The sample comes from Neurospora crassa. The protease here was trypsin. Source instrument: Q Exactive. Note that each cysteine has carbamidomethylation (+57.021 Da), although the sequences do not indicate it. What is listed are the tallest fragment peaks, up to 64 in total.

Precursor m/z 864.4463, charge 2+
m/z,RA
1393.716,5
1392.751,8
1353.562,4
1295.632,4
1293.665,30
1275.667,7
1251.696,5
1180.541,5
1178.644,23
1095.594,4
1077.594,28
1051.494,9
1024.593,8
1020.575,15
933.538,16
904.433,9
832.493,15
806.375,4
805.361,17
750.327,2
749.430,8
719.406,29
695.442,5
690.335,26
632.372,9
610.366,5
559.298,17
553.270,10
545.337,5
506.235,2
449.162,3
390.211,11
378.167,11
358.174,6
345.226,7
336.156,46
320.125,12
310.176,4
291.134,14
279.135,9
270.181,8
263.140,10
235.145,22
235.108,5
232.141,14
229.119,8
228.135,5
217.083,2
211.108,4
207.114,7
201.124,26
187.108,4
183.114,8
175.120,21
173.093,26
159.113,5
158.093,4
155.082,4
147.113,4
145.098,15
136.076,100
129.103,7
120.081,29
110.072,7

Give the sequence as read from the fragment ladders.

Charge 2+ and m/z 864.4463 put the neutral mass of the precursor at 1726.878 Da.

With water plus a proton (19.018) as the starting point, the y ladder from the C-terminus reads:
y1 175.120: +156.102 = R
y2 232.141: +57.021 = G
y3 345.226: +113.085 = L/I
y5 545.337: +200.111 = a gap (could be L/I + S, or T + V, in either order)
y6 632.372: +87.035 = S
y7 719.406: +87.034 = S
y8 832.493: +113.087 = L/I
y9 933.538: +101.045 = T
y10 1020.575: +87.037 = S
y11 1077.594: +57.019 = G
y12 1178.644: +101.050 = T
y13 1293.665: +115.021 = D
y14 1392.751: +99.086 = V
From: last y ion; to: whole peptide (MH+); difference: 335.13 = a gap, not read here

Reading from the N-terminal end, the b series starts at a proton (1.007):
b2 173.093: +172.086 = a gap (could be A + T, in either order)
b3 336.156: +163.063 = Y

Reading, N- to C-terminus: {172.086}YVDTGSTLSS{200.111}LGR (unresolved stretches are given as masses). Read L as L or I.

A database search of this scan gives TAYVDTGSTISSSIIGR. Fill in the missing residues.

The gap of 172.086 is TA, calculated 172.085.
The gap of 200.111 is SI, calculated 200.116.
Peptide mass: 1726.874 Da (calculated).

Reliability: 0.99
Assignments: Imm-Y 136.08, a_2 145.10, b_2-H2O 155.08, y_1-NH3 158.09, b_2 173.09, y_1 175.12, IS-H2O internal 183.11, IS internal 201.12, AY-CO internal 207.11, DT internal 217.08, y_2 232.14, AY internal 235.11, YV-CO internal 235.15, YV internal 263.14, b_3 336.16, y_3 345.23, YVD internal 378.17, y_5 545.34, y_6 632.37, y_7 719.41, y_8 832.49, y_9 933.54, y_10 1020.58, y_11 1077.59, y_12 1178.64, y_13-H2O 1275.67, y_13 1293.67, y_14 1392.75